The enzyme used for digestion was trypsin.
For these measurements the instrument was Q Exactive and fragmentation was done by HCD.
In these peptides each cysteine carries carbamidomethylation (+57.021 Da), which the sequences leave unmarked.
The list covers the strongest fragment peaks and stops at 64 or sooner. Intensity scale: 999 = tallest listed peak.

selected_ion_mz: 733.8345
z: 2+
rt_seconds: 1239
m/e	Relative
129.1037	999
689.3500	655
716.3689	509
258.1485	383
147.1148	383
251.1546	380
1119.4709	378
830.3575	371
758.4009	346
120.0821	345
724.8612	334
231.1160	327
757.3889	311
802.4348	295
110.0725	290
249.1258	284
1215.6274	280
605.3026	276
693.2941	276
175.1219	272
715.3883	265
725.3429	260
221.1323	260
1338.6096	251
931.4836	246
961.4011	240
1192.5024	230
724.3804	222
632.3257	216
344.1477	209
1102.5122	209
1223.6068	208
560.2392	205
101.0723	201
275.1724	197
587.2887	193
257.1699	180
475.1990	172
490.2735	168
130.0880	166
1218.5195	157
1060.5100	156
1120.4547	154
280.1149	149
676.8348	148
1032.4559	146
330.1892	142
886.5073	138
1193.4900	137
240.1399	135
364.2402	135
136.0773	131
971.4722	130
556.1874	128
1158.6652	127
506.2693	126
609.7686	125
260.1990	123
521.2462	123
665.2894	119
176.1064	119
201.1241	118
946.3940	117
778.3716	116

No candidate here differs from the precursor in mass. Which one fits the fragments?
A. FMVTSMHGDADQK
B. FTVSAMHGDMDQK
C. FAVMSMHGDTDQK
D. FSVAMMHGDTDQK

Option B: FTVSAMHGDMDQK.

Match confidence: 0.99
Peak annotations:
101.0723	immonium Q
110.0725	immonium H
120.0821	immonium F
129.1037	y1-H2O
130.0880	y1-NH3
147.1148	y1
221.1323	a2
231.1160	b2-H2O
249.1258	b2
258.1485	y2-NH3
275.1724	y2
330.1892	b3-H2O
506.2693	b5
521.2462	y4
560.2392	y10(2+)
609.7686	y11(2+)
693.2941	y6
830.3575	y7
961.4011	y8
1032.4559	y9
1119.4709	y10
1192.5024	b11
1218.5195	y11